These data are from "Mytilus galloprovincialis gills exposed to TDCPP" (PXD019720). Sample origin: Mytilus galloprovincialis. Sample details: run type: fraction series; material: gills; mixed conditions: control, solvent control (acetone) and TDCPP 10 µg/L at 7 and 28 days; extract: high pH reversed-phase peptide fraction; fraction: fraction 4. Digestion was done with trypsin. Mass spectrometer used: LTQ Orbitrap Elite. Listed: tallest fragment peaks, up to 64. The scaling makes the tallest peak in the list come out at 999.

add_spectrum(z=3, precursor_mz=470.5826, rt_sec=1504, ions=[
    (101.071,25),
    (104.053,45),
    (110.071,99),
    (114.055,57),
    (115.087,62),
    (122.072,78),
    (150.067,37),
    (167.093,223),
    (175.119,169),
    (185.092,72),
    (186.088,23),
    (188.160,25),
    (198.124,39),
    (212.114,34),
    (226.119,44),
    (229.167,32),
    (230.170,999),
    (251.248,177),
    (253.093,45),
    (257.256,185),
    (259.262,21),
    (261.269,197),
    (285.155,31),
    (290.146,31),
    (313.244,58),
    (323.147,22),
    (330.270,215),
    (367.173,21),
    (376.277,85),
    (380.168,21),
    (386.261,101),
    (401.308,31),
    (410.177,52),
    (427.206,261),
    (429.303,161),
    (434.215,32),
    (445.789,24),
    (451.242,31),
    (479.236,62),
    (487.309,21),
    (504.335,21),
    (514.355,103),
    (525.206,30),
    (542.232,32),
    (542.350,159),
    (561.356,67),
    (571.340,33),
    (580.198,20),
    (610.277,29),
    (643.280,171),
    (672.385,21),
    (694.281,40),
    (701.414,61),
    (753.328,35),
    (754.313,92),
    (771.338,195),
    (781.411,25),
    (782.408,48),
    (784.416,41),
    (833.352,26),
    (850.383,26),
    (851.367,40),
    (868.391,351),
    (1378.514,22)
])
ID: (+42.01)-AAK(+229.16)PQTDHDR
Assignment confidence: 0.99
Modifications: acetylation on the N-terminus and a TMT 6/10/11-plex tag on K3; Precursor mass error: -0.1 ppm; Intensity explained: 54%; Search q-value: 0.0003; Measured neutral mass: 1408.726 Da
Fragment matches: 101.071 Q immonium, 110.071 H immonium, 114.055 b1, 175.119 y1, 185.092 b2, 230.170 intact tag, 290.146 y2, 410.177 y3-NH3, 427.206 y3, 514.355 a3, 525.206 y4-NH3, 542.232 y4, 542.350 b3, 643.280 y5, 694.281 int PQTDHD, 753.328 y6-H2O, 754.313 y6-NH3, 771.338 y6, 850.383 y7-H2O, 851.367 y7-NH3, 868.391 y7